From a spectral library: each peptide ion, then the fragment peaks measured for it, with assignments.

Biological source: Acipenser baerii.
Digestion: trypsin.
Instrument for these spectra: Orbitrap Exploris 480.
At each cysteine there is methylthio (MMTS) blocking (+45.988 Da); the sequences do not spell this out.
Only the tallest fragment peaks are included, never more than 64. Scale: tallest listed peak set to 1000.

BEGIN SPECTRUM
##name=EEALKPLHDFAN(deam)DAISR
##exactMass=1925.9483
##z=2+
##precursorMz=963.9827
# m/e|Abund|annotation
129.102|224|
175.119|22|y1
219.135|12|
242.183|57|
259.092|49|b2
262.152|10|y2
284.124|26|
312.120|90|b3-H2O
330.129|251|b3
397.207|21|
415.219|36|a4
425.203|15|b4-H2O
443.213|49|b4
446.272|91|y4
561.299|74|y5
571.309|11|b5
668.358|15|b6
747.367|20|y7
781.442|14|b7
894.432|103|y8
918.504|22|b8
1009.459|89|y9
1033.526|18|b9
1146.516|149|y10
1259.600|42|y11
1338.635|33|y12-H2O
1356.654|1000|y12
1366.669|19|b12
1466.727|16|y13-H2O
1481.699|25|b13
1484.750|186|y13
1597.837|25|y14
1668.872|58|y15
1797.932|22|
1908.945|203|
1926.955|695|precursor
END SPECTRUM
How sure: 0.98

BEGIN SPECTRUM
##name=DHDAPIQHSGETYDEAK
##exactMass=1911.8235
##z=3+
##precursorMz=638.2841
# m/e|Abund|annotation
101.071|193|immonium Q
110.071|901|immonium H
114.481|138|
129.102|553|y1-H2O
130.080|139|
136.075|241|immonium Y
147.113|346|y1
175.119|273|
213.093|153|
218.151|194|y2
225.099|289|a2
231.098|237|int ET
236.066|224|
253.093|1000|b2
269.024|137|
323.788|162|
329.185|181|y3-H2O
339.205|150|int PIQ
350.111|181|b3-H2O
368.120|292|b3
439.160|354|b4
495.596|162|
501.438|164|
632.272|279|precursor-H2O+++
649.291|244|b6
711.842|181|
721.334|222|
726.333|187|y6
777.357|504|b7
999.433|622|y9
1275.604|819|
1474.685|328|y13
END SPECTRUM
How sure: 0.99

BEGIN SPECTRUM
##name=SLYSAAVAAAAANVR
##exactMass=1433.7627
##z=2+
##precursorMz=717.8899
# m/e|Abund|annotation
101.071|57|
105.740|18|
110.071|62|
115.087|26|
120.081|89|
129.101|123|
136.075|380|immonium Y
140.844|15|
143.119|19|
147.107|89|
157.133|19|
159.085|110|
173.128|207|a2
175.118|136|y1
183.150|31|
185.129|22|
197.129|33|
201.123|180|b2
207.098|27|
212.096|25|
216.092|26|
223.110|34|
230.114|47|int SAA
233.096|51|
237.126|30|
240.121|79|
242.150|30|int AAV
244.168|18|
251.103|51|int YS
267.117|21|
296.155|20|
299.136|21|
304.130|81|
313.188|31|int AAVA
319.166|22|
329.183|33|int SAAV
341.182|68|
355.200|23|
364.185|67|b3
373.206|46|
382.211|34|
388.228|37|y3
415.197|25|
430.234|28|
433.207|42|b4-H2O
459.268|60|y4
466.275|34|
476.249|43|
486.241|61|
504.247|66|b5-H2O
530.312|130|y5
575.282|133|b6-H2O
593.295|76|b6
601.342|321|y6
672.379|483|y7
743.416|1000|y8
842.482|564|y9
913.523|645|y10
984.564|253|y11
1071.587|411|y12
1234.661|99|y13
1662.958|50|
END SPECTRUM
How sure: 0.99

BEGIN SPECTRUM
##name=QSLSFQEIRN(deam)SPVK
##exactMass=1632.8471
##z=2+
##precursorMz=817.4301
# m/e|Abund|annotation
101.071|173|a1
120.081|60|immonium F
136.076|65|
147.113|344|y1
159.092|198|
175.119|45|
183.113|40|int SL-H2O
185.086|64|
188.103|88|a2
198.087|135|b2-H2O
201.124|29|int SL
207.112|70|
216.098|193|b2
219.136|43|
242.150|31|
246.182|52|y2
258.110|29|int QE
259.151|306|
260.199|25|
266.148|31|int SPV-H2O
272.135|29|int RN(deam)
276.139|27|
284.160|78|int SPV
294.145|51|
311.170|138|b3-H2O
329.182|99|b3
335.003|26|
341.146|75|
343.234|248|y3
349.150|44|
371.191|49|int QEI
381.179|85|
398.202|90|b4-H2O
412.256|30|y4-H2O
430.265|588|y4
460.186|45|
487.759|53|
545.290|174|y5
609.828|61|y10++
653.341|72|y11++
687.386|104|
701.391|79|y6
709.881|117|y12++
876.426|117|
943.516|190|y8
989.514|84|
1071.571|289|y9
1089.559|203|b9
1107.587|109|
1186.570|308|b10-H2O
1204.600|559|b10
1218.650|285|y10
1273.620|66|b11-H2O
1274.607|251|b11-NH3
1287.685|73|y11-H2O
1291.629|209|b11
1305.680|504|y11
1418.775|200|y12
1469.744|112|b13-H2O
1470.729|69|b13-NH3
1487.761|84|b13
1505.787|75|y13
1597.824|282|
1615.838|1000|
END SPECTRUM
How sure: 0.99